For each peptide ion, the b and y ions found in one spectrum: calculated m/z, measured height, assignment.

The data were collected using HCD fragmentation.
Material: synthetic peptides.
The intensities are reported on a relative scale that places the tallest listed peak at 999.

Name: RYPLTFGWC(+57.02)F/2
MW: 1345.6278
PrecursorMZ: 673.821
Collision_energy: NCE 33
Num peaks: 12
166.086 338 y1
320.172 167 b2
326.117 966 y2
418.227 45 b7 2+
511.266 96 b8 2+
530.309 181 b4
591.282 53 b9 2+
631.356 318 b5
778.425 297 b6
835.446 999 b7
1021.525 797 b8
1181.556 93 b9